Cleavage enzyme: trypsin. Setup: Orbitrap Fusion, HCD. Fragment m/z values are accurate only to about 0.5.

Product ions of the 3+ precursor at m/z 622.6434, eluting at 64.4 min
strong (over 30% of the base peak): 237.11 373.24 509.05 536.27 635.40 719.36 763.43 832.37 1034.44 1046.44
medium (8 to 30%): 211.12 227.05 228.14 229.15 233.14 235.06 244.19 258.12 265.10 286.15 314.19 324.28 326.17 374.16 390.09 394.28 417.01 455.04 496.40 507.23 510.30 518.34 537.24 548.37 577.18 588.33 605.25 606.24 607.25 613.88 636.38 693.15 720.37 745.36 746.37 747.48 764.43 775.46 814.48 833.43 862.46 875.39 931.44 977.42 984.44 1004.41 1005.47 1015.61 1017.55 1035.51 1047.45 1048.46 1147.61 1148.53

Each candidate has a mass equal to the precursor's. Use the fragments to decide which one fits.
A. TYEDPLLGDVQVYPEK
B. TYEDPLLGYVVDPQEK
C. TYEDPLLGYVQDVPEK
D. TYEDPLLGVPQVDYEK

The peptide is TYEDPLLGDVQVYPEK (A).

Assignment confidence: 0.99
Peaks accounted for:
  373.24 y3
  536.27 y4
  635.40 y5
  763.43 y6
  862.46 y7
  977.42 y8
  1034.44 y9
  1147.61 y10
  265.10 b2
  394.28 b3
  606.24 b5
  719.36 b6
  832.37 b7
  1004.41 b9
  258.12 y2-H2O
  745.36 y6-H2O
  746.37 y6-NH3
  237.11 a2
  509.05 b4 or y9-H2O^2+
  374.16 y3 iso1
  537.24 y4 iso1
  607.25 b5 iso1
  636.38 y5 iso1
  720.37 b6 iso1
  764.43 y6 iso1
  833.43 b7 iso1
  1005.47 b9 iso1
  1035.51 y9 iso1
  1148.53 y10 iso1